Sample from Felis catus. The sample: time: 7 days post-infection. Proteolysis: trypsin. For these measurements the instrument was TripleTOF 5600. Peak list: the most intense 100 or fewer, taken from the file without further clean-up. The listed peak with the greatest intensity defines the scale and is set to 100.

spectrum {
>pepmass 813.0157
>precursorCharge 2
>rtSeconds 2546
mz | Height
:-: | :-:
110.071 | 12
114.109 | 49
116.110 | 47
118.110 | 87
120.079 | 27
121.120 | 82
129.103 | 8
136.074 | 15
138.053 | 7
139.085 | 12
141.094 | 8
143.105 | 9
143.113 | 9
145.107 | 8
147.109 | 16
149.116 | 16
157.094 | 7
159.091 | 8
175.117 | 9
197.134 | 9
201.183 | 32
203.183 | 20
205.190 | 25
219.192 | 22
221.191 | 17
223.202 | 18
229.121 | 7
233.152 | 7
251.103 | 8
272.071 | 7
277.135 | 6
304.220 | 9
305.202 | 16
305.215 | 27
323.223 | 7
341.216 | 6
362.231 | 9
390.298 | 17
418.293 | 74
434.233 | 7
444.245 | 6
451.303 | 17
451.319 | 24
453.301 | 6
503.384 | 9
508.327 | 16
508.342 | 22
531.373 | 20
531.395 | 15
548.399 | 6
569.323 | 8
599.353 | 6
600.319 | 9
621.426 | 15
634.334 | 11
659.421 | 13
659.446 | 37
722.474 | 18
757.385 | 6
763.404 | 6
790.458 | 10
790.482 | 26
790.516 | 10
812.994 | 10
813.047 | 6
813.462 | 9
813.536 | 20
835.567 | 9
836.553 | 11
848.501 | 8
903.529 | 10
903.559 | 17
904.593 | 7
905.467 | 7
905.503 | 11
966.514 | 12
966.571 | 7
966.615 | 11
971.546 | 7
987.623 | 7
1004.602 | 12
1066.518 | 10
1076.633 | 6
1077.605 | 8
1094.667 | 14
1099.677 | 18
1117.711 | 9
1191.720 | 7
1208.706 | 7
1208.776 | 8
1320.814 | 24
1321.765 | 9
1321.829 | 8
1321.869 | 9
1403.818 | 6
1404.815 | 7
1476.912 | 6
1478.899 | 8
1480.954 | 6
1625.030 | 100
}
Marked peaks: [(114.109, "tag reporter"), (116.110, "tag reporter"), (118.110, "tag reporter"), (121.120, "tag reporter"), (305.215, "whole tag"), (390.298, "a1"), (418.293, "b1"), (451.319, "y1"), (503.384, "a2"), (508.342, "y2"), (531.373, "b2"), (621.426, "y3"), (659.446, "b3"), (722.474, "y4"), (790.482, "b4"), (835.567, "y5"), (903.559, "b5"), (966.615, "y6"), (1004.602, "b6"), (1076.633, "y7-H2O"), (1094.667, "y7"), (1099.677, "b7-H2O"), (1117.711, "b7"), (1625.030, "parent")]
Interpretation: [iTRAQ8plex]-LLQMLTLGK[iTRAQ8plex]
Match confidence: 99%
Mods: an iTRAQ 8-plex tag on the N-terminus and an iTRAQ 8-plex tag on K9; Theoretical neutral mass: 1624.0207 Da; Bonds covered: 8 of 8; Neutral mass: 1624.017 Da